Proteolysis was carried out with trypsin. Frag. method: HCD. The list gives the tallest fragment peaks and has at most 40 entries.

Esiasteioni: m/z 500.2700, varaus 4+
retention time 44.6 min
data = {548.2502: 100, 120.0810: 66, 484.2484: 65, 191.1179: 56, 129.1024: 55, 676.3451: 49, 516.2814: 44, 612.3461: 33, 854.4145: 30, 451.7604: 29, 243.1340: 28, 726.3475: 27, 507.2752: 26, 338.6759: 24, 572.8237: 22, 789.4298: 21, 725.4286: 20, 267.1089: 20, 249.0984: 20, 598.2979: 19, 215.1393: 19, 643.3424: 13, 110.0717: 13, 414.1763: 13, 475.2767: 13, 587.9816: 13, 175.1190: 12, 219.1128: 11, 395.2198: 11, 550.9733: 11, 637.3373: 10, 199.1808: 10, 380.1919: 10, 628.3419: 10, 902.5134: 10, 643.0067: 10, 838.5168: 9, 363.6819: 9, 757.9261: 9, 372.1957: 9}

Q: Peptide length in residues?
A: The peptide has 16 residues.

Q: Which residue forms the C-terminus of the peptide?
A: Arginine (R)

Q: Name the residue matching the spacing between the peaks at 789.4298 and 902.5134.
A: The separation is 113.0836, consistent with leucine or isoleucine (L/I) at residue mass 113.0841.

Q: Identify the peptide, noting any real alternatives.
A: AFEHLQQLELIKPM(+15.99)ER
Conf.: 0.99

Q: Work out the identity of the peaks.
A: 110.0717 [immonium H] | 120.0810 [immonium F] | 175.1190 [y1] | 191.1179 [a2] | 215.1393 [int(LE-CO)] | 219.1128 [b2] | 243.1340 [int(LE)] | 249.0984 [int(EH-H2O)] | 267.1089 [int(EH)] | 338.6759 [y5^2] | 363.6819 [b6^2] | 380.1919 [int(EHL)] | 395.2198 [y6^2] | 414.1763 [int(FEH)] | 451.7604 [y7^2] | 484.2484 [b8^2] | 507.2752 [y8-H2O^2] | 516.2814 [y8^2] | 548.2502 [y4] | 550.9733 [y13^3] | 572.8237 [y9^2] | 598.2979 [b5] | 612.3461 [y5-CH4SO] | 628.3419 [y10-NH3^2] | 643.0067 [y15^3] | 643.3424 [y15^3 iso1] | 676.3451 [y5] | 725.4286 [y6-CH4SO] | 789.4298 [y6] | 838.5168 [y7-CH4SO] | 854.4145 [b7] | 902.5134 [y7]

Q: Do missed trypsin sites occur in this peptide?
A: Count: 0.

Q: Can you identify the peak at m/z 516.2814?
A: Peak at m/z 516.2814, assigned y8^2: the last 8 residues (ELIKPMER), charge 2+.